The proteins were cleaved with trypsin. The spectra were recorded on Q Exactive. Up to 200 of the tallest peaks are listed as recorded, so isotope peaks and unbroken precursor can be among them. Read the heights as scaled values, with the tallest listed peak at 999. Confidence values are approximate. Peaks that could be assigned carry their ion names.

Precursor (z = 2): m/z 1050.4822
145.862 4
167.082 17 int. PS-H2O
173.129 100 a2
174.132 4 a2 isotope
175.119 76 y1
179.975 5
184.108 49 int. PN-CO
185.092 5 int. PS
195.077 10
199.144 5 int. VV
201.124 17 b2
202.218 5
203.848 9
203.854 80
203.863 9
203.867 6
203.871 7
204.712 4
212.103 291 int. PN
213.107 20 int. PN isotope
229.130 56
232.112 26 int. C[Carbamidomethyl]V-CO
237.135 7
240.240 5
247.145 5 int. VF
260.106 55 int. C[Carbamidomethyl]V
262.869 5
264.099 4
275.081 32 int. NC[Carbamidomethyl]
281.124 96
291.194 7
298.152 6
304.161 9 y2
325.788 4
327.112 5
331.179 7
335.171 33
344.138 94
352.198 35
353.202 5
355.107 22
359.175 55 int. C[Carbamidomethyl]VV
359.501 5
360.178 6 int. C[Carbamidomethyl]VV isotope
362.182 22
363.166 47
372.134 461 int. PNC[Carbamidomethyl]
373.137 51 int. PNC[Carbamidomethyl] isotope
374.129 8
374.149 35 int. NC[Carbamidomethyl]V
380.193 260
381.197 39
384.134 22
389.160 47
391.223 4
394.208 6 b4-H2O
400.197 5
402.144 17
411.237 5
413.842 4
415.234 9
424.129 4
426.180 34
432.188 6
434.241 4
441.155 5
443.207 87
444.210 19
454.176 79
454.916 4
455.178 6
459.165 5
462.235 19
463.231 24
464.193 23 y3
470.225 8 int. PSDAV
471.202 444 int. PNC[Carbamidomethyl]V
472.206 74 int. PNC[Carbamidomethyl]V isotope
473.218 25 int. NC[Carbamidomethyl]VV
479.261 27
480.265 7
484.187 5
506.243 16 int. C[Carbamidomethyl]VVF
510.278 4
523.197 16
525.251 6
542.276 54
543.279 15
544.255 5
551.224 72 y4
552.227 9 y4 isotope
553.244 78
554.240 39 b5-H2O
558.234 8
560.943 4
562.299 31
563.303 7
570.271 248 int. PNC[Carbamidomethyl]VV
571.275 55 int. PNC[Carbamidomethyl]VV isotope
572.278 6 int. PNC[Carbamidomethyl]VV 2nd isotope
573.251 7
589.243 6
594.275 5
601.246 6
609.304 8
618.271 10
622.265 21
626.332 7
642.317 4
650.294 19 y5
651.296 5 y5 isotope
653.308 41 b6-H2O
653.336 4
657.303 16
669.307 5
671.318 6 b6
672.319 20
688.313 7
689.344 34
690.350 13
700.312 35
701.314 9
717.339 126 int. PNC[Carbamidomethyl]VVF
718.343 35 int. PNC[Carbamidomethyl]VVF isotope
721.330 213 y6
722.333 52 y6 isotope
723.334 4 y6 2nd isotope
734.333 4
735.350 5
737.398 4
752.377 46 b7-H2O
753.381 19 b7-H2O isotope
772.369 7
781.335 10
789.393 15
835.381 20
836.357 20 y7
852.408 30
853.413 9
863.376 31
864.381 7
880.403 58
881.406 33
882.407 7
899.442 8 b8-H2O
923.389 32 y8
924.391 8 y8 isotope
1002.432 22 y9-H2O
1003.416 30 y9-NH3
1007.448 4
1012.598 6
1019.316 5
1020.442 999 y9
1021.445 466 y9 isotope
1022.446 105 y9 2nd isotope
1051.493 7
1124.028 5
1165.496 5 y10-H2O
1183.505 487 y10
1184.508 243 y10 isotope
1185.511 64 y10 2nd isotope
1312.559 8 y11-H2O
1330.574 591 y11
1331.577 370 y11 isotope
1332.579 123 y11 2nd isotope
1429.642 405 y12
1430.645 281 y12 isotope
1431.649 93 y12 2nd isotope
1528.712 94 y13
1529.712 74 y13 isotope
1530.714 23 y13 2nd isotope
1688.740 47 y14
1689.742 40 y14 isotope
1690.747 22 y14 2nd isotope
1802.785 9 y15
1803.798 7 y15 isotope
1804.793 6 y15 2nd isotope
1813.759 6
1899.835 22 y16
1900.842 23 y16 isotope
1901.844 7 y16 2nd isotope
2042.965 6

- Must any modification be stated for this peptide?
  Yes. To be listed: carbamidomethylation on C5 and carbamidomethylation on C16.

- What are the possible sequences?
  SIPNC[Carbamidomethyl]VVFYPSDAVSC[Carbamidomethyl]ER
Certainty: 99%

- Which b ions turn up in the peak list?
  b2 and b6.